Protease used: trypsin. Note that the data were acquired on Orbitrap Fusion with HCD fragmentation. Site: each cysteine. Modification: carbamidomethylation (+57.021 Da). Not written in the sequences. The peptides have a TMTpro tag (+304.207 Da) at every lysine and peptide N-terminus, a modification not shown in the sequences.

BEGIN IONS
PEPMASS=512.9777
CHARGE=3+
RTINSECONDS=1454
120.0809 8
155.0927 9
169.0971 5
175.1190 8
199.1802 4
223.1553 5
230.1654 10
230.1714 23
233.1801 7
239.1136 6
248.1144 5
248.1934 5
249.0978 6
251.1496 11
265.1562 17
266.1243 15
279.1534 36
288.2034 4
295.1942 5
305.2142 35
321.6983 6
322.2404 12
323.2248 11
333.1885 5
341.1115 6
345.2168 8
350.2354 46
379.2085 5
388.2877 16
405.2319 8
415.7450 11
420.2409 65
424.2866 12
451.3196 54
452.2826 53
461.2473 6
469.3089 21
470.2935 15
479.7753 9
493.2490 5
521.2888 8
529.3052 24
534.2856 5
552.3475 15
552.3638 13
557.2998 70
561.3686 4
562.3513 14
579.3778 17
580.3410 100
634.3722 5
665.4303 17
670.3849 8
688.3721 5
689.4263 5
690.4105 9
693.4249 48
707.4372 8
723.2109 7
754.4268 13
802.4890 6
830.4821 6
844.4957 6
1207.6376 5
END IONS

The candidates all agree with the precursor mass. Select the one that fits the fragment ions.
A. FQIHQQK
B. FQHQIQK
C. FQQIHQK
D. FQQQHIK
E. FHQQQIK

A = FQIHQQK.

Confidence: 0.99
Annotated peaks: 120.0809 = Imm-F | 305.2142 = tag ion | 379.2085 = int QIH | 415.7450 = b4 2+ | 424.2866 = a1 | 451.3196 = y1 | 452.2826 = b1 | 479.7753 = b5 2+ | 552.3475 = a2 | 561.3686 = y2-H2O | 562.3513 = y2-NH3 | 579.3778 = y2 | 580.3410 = b2 | 665.4303 = a3 | 689.4263 = y3-H2O | 690.4105 = y3-NH3 | 693.4249 = b3 | 707.4372 = y3 | 802.4890 = a4 | 830.4821 = b4 | 844.4957 = y4